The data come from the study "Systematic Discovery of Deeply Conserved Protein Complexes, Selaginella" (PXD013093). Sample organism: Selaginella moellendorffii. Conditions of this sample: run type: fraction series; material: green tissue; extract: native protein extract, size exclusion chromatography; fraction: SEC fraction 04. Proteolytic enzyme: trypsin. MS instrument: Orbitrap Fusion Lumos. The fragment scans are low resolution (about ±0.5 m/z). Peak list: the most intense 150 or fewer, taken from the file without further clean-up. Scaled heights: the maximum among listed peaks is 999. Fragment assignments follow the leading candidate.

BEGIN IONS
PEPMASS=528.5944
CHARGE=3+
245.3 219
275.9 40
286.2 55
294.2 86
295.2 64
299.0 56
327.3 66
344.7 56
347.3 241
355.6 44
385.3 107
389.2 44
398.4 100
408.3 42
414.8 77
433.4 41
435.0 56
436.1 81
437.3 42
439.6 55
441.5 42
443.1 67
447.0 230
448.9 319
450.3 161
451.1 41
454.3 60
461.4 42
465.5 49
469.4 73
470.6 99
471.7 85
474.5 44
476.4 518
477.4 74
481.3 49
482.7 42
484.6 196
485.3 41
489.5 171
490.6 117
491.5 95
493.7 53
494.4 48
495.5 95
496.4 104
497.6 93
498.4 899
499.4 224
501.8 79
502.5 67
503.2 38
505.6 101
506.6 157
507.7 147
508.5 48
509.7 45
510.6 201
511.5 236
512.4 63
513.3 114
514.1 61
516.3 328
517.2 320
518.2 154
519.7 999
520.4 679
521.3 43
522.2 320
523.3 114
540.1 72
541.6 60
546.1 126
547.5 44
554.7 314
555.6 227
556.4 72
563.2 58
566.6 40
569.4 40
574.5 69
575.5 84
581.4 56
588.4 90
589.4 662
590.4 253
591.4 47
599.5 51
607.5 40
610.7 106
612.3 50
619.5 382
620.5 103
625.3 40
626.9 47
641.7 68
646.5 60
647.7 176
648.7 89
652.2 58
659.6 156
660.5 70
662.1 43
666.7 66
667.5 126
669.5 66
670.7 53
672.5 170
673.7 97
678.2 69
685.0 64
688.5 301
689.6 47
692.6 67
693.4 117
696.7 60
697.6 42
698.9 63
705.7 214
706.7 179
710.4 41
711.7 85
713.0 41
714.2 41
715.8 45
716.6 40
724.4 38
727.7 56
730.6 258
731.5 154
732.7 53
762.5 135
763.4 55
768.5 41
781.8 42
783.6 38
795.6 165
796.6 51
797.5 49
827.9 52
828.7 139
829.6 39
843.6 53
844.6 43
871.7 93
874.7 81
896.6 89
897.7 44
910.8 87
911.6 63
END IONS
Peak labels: y3 +GDR = 347.3, y4 +E = 476.4, y5 +L = 589.4, y6 +V = 688.5, y8 +GE = 874.7, b6 = 710.4, b8 +GE = 896.6, b8^2 = 448.9, b9^2 +V = 498.4, b10^2 +L = 554.7, b11^2 +E = 619.5, b13^2 +GD = 705.7, b6-17 = 693.4, y4 M+1 = 477.4, y5 M+1 = 590.4, y6 M+1 = 689.6, b8 M+1 = 897.7
ID: HKSEDLGEVLEGDR, very high
Modified residues: none | Chemical formula: C65H106N20O26 | Monoisotopic mass: 1582.7587 Da | Error: +1.7 ppm | Bonds covered: 6 of 13 | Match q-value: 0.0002 | Precursor neutral mass: 1582.761 Da